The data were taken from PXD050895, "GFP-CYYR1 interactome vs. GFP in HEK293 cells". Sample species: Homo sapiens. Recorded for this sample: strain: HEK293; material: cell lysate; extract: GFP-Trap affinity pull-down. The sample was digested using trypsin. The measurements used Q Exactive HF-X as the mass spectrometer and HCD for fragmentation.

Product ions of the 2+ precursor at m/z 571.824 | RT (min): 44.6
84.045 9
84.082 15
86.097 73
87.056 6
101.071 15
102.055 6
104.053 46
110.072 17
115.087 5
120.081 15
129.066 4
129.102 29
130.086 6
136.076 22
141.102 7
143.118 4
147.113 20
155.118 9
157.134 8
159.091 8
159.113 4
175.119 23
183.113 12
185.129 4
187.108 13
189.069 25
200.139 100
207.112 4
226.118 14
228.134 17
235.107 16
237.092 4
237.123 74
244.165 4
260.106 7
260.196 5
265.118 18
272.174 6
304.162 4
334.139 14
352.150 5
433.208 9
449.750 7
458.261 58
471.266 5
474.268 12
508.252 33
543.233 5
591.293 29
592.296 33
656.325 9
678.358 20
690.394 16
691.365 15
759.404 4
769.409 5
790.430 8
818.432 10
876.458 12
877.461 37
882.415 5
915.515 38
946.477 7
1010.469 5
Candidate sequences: {"NIPQSTEILK": 0.90}
PTMs: none; Chemical formula: C50H87N13O17; Theoretical neutral mass: 1141.6343 Da; Intensity explained: 38%; Backbone bonds with an ion: 3 of 9; From protein: Proteasome assembly chaperone 1 (PSMG1, O95456); Organism: Homo sapiens
Peaks accounted for: {"imm E-H2O": 84.045, "imm K-NH3": 84.082, "imm L/I": 86.097, "a1": 87.056, "imm Q": 101.071, "imm E": 102.055, "y1-H2O": 129.102, "y1-NH3": 130.086, "y1": 147.113, "a2": 200.139, "b2": 228.134, "y2": 260.196, "y8-NH3++": 449.750, "y8++": 458.261, "internal-PQSTEI": 656.325, "y8": 915.515}